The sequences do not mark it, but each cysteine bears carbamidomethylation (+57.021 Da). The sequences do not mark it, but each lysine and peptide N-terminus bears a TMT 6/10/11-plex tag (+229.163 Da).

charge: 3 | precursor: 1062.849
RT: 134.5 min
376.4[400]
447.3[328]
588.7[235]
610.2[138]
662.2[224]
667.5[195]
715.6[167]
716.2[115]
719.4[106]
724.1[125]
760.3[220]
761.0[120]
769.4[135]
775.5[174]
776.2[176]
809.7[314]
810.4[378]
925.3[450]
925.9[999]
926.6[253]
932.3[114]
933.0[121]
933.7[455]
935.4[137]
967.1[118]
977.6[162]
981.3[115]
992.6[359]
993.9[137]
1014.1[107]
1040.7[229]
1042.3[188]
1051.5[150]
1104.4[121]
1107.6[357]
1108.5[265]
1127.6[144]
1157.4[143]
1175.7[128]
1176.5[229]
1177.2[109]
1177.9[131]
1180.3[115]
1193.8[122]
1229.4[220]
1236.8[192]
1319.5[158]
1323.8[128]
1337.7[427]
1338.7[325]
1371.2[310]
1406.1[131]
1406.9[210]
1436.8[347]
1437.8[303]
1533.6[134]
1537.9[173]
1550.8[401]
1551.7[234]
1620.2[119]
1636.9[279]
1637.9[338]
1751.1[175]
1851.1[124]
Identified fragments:
376.4 y1
447.3 y2
667.5 y4
715.6 b4
776.2 y14 2+
925.9 b15 2+
933.7 b6
967.1 b16-H2O 2+
992.6 y9
1040.7 b17 2+
1107.6 y10
1108.5 y10 isotope
1127.6 y21 2+
1176.5 b9
1236.8 y23 2+
1323.8 b10
1337.7 y12
1338.7 y12 isotope
1406.1 b26 2+
1436.8 y13 or b11
1537.9 b12
1550.8 y14
1551.7 y14 isotope
1636.9 b13
1637.9 b13 isotope
1751.1 b14 or y16
Ranked matches:
1) DQIESMGGEFLTVNVTEDGN[-17.0265]GGGGYAK	70%

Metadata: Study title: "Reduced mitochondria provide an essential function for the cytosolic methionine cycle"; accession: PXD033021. This one is from Paratrimastix pyriformis. Sample details: material: cells; tmt channels: differential centrifugation subcellular fractions (LOPIT). Proteolysis: trypsin. Acquired on Orbitrap Fusion with CID. Fragment tolerance: 0.5 m/z.